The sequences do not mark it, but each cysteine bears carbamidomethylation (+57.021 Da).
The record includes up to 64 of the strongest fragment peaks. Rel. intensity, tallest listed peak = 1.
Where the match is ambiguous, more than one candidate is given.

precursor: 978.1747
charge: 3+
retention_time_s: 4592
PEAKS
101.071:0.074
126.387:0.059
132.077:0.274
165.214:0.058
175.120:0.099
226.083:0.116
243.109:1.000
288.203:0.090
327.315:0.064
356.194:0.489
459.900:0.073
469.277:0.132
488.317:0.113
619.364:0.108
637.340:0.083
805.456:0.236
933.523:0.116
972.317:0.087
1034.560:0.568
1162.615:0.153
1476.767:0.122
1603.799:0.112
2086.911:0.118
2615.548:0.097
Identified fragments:
mz,ion
175.120,y1 +R
288.203,y2 +L
488.317,y4 +SL
619.364,y5 +M
805.456,y7 +SV
933.523,y8 +Q
1034.560,y9 +T
1162.615,y10 +Q
1603.799,y14
243.109,b2 +NQ
356.194,b3 +I
469.277,b4 +L
637.340,y11-NH3(2+)
226.083,b2-NH3
101.071,Imm-Q
Suggested sequence: NQILTQSGTAMLAQANQQTQSVMSLLR [90%]
Mods: none
Molecular formula: C121H210N38O42S2
Theoretical neutral mass: 2931.4906 Da
Mass error: +4.0 ppm
Share of listed intensity explained: 79%
Bond coverage: 12 of 26
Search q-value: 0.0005
Source protein: Flagellin (HMPREF9195_01236, A0AA87NQR5)

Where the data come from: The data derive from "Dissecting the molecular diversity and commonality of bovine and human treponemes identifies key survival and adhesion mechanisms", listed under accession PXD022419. Sample conditions: material: cell pellet. Proteins were cut into peptides with trypsin. Acquired on Q Exactive.